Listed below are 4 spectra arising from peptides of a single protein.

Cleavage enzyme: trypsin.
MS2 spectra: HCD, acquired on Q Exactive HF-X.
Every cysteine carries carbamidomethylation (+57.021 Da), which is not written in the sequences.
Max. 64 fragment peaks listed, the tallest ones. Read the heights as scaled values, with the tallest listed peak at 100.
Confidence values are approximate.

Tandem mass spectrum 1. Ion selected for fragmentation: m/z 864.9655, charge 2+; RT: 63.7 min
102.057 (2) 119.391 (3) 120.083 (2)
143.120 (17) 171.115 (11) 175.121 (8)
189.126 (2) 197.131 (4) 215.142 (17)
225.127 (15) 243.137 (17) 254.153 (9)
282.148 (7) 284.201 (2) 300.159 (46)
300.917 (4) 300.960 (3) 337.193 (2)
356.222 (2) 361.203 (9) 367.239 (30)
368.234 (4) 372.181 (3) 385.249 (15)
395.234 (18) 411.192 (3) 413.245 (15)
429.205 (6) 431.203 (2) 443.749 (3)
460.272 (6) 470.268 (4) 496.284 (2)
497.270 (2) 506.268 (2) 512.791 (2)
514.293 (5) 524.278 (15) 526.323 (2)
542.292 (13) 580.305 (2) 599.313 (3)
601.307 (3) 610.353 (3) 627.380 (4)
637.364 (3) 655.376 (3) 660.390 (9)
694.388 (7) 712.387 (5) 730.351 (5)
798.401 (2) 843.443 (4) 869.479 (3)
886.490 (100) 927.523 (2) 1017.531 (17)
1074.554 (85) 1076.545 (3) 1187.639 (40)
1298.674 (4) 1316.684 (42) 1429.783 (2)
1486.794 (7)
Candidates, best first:
1) ELGIELGMPESLVWR (99%)
Fragment assignments: y1 175.121; y2 361.203; y3 460.272; y5 660.390; y7 886.490; y7++ 443.749; y8 1017.531; y9 1074.554; y10 1187.639; y11 1316.684; y13 1486.794; b2 243.137; b3 300.159; b4 413.245; b5 542.292; b6 655.376; b8 843.443; y11-H2O 1298.674; b2-H2O 225.127; b3-H2O 282.148; b4-H2O 395.234; b5-H2O 524.278; b6-H2O 637.364; b7-H2O 694.388; a1 102.057; a2 215.142; a4 385.249; a5 514.293; a6 627.380; int. LG-CO 143.120; int. LG 171.115; int. LGI 284.201; int. IEL 356.222; int. ELGM 431.203

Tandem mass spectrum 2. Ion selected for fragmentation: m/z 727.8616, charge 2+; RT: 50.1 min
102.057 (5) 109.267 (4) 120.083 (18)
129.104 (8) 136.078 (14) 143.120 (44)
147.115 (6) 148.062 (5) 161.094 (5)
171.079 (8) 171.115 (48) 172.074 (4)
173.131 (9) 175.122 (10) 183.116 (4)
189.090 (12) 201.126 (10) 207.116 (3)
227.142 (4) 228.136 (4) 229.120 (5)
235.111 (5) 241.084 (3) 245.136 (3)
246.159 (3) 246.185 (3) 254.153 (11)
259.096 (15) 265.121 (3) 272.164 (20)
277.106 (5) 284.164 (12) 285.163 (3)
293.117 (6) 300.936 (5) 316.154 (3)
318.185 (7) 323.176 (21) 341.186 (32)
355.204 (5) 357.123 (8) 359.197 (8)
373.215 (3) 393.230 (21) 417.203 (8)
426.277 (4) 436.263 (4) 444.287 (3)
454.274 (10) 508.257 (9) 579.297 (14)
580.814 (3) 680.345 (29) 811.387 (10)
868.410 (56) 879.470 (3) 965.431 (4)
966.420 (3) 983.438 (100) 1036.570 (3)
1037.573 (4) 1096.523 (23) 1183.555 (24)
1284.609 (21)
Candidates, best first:
1) AVTSIDGMTADFAR (99%)
Fragment assignments: y1 175.122; y2 246.159; y3 393.230; y4 508.257; y5 579.297; y6 680.345; y7 811.387; y8 868.410; y9 983.438; y10 1096.523; y11 1183.555; y12 1284.609; b2 171.115; b3 272.164; b4 359.197; y9-H2O 965.431; y9-NH3 966.420; b3-H2O 254.153; b4-H2O 341.186; b5-H2O 454.274; a2 143.120; int. TS-CO 161.094; int. TS-H2O 171.079; int. VT-CO 173.131; int. VT-H2O 183.116; int. TS 189.090; int. VT 201.126; int. ID 229.120; int. SID 316.154; int. TSID 417.203; imm. F 120.083

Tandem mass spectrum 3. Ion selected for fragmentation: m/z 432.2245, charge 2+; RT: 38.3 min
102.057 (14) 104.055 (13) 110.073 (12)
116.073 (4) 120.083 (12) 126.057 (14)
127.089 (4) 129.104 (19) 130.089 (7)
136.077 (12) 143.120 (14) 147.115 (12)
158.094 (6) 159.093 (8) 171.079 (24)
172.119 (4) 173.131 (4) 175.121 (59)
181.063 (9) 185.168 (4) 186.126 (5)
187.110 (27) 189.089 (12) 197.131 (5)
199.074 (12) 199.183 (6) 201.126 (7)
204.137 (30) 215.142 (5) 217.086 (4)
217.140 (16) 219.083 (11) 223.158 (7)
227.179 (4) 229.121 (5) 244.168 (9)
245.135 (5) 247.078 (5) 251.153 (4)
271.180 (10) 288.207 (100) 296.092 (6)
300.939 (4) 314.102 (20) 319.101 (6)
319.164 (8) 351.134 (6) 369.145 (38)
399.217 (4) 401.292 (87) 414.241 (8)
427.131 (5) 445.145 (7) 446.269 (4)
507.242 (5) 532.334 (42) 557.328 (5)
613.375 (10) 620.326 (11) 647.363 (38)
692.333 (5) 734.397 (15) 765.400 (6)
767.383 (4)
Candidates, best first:
1) ESDMILR (99%)
Fragment assignments: y1 175.121; y2 288.207; y3 401.292; y4 532.334; y5 647.363; y6 734.397; b2 217.086; y1-NH3 158.094; y2-NH3 271.180; b2-H2O 199.074; b3-H2O 314.102; b4-H2O 445.145; a1 102.057; a2 189.089; int. IL-CO 199.183; int. MI-CO 217.140; int. DM-CO 219.083; int. IL 227.179; int. MI 245.135; int. DM 247.078; imm. M 104.055

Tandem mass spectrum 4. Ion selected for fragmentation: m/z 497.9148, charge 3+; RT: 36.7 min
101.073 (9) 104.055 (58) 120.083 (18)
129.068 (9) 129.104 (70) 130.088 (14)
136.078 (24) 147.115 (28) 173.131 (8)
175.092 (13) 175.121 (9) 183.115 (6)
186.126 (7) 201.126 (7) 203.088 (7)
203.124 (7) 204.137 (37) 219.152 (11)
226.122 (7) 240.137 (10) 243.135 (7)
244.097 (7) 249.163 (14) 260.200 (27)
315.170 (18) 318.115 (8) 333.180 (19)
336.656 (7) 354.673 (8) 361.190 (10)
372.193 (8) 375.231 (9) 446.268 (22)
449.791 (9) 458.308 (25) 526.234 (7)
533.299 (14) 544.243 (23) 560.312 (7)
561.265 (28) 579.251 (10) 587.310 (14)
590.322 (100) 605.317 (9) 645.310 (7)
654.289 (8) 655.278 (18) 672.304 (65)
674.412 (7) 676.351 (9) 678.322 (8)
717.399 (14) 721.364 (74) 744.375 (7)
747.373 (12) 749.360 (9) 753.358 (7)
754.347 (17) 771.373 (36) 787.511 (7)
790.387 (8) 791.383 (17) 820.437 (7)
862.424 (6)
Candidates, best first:
1) KNEGDQVMGSLEGK (99%)
Fragment assignments: y1 147.115; y2 204.137; y3 333.180; y4 446.268; y5 533.299; y6 590.322; y7 721.364; y8 820.437; b3 372.193; b5 544.243; b6 672.304; b6++ 336.656; b7 771.373; y1-H2O 129.104; y1-NH3 130.088; y2-H2O 186.126; y3-H2O 315.170; b2-NH3 226.122; b5-H2O 526.234; b6-H2O 654.289; b6-NH3 655.278; b7-H2O 753.358; b7-NH3 754.347; int. SL-CO 173.131; int. SL-H2O 183.115; int. SL 201.126; int. LE 243.135; int. NE 244.097; imm. Q 101.073; imm. M 104.055

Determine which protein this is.
GMP synthase [glutamine-hydrolyzing] (guaA, A0A5F0MV55, Carnobacterium divergens).

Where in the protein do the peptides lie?
KNEGDQVMGSLEGK (257-270), ELGIELGMPESLVWR (373-387), ESDMILR (413-419), AVTSIDGMTADFAR (461-474).

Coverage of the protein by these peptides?
In residues: 50 of 512, or 10%.